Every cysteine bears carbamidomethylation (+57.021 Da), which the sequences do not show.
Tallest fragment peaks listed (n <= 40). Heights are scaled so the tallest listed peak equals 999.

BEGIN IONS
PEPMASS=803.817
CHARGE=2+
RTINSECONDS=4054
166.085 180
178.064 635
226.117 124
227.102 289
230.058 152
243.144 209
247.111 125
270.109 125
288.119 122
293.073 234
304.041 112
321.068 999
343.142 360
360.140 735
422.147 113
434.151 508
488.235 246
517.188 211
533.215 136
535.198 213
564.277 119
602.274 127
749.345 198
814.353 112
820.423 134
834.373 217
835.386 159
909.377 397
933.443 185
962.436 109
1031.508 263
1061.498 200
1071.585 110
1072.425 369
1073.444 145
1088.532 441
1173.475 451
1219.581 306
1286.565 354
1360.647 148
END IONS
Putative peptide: CCLTYCFNKPED - 0.99
Modified residues: only the fixed ones
Calculated monoisotopic mass: 1605.6262 Da
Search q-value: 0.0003
Precursor neutral mass: 1605.619 Da
Peak identities: [(227.102, "int PE"), (243.144, "int NK"), (293.073, "a2"), (321.068, "b2"), (360.140, "y3"), (422.147, "int CFN"), (434.151, "b3"), (488.235, "y4"), (517.188, "b4-H2O"), (535.198, "b4"), (602.274, "y5"), (749.345, "y6"), (909.377, "y7"), (1072.425, "y8"), (1173.475, "y9"), (1286.565, "y10")]

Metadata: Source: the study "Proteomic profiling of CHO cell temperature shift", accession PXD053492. The sample originates from Cricetulus griseus. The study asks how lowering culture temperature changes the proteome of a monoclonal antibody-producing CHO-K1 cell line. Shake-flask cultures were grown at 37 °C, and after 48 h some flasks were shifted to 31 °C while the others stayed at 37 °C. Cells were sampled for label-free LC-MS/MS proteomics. Sample details: strain: CHO-K1 (monoclonal antibody producing); material: cells; medium: SFM-II; treatment: temperature shift to 31 °C. Digest: trypsin. Fragment spectra were generated by HCD and measured on Orbitrap Eclipse.